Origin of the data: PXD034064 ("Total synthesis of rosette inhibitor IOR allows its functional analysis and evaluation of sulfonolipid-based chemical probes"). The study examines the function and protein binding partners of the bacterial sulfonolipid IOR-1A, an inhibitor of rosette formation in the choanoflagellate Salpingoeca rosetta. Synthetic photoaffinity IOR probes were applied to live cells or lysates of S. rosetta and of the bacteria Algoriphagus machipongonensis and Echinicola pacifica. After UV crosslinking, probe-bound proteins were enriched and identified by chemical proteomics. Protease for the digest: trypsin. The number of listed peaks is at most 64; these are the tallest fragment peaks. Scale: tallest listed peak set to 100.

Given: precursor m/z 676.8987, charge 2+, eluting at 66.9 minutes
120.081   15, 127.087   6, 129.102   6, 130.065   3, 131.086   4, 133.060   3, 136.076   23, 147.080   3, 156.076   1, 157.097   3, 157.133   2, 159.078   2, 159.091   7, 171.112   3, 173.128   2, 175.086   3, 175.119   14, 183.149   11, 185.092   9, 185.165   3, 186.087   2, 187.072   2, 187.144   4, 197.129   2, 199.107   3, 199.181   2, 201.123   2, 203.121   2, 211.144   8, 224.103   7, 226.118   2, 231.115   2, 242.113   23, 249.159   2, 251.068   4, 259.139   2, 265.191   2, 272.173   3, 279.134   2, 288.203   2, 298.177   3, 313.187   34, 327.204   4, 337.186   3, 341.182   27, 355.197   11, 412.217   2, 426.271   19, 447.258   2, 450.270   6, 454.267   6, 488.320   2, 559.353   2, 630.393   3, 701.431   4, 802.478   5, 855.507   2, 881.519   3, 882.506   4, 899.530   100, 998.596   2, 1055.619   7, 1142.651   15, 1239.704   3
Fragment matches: y1 +R = 175.119 | y2 +L = 288.203 | y4 +SL = 488.320 | y5 +A = 559.353 | y6 +A = 630.393 | y7 +A = 701.431 | y8 +T = 802.478 | y9 +P = 899.530 | y9^2 = 450.270 | y10 +V = 998.596 | y11 +G = 1055.619 | y12 +S = 1142.651 | y13 +P = 1239.704 | b2 +IP = 211.144 | b3 +S = 298.177 | b4 +G = 355.197 | b5 +V = 454.267 | y9-H2O = 881.519 | y9-NH3 = 882.506 | b4-H2O = 337.186 | a2 = 183.149 | a4 = 327.204 | a5 = 426.271 | GV-CO internal = 129.102 | GV internal = 157.097 | AS internal = 159.078 | PT-CO internal = 171.112 | SL-CO internal = 173.128 | PS internal = 185.092 | VP internal = 197.129 | PT internal = 199.107 | SL internal = 201.123 | PSG-H2O internal = 224.103 | PSG internal = 242.113 | PSGV internal = 341.182 | PTAAA internal = 412.217
ID: IPSGVPTAAASLLR (confidence 0.99)
PTMs: none | Calculated mass: 1351.7823 Da | Precursor error: +0.4 ppm | Intensity explained: 70% | Bond coverage: 12 of 13 | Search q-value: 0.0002 | Order taken from the database: S11-L12